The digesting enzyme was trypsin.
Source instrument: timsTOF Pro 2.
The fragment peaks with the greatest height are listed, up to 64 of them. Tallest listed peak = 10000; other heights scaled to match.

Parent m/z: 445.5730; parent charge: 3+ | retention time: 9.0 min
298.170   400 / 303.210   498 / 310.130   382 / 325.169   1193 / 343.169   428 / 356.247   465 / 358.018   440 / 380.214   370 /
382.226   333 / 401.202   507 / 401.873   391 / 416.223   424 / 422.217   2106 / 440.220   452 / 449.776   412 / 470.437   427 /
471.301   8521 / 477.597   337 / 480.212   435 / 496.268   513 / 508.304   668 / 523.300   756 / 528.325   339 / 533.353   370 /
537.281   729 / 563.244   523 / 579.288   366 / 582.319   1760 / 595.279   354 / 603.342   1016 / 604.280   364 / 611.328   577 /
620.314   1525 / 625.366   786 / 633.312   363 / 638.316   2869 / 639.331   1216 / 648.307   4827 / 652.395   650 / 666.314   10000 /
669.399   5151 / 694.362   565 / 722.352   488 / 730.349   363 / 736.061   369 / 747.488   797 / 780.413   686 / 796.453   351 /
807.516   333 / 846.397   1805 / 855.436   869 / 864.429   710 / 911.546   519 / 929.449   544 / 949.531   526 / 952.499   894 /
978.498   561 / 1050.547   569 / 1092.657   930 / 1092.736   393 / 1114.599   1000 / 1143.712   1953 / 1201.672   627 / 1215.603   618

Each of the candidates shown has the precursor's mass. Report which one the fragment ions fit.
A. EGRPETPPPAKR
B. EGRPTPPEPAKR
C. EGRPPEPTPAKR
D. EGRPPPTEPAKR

Candidate C, EGRPPEPTPAKR. Totals of matched b and y ions: 6 for A, 7 for B, 9 for C and 7 for D.

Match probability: 99%
Labelled peaks:
mz,ion
303.21,y2
471.30,y4
669.40,y6
603.34,y11^2+
343.17,b3
440.22,b4
537.28,b5
666.31,b6
864.43,b8
422.22,b4-18
648.31,b6-18
846.40,b8-18
638.32,a6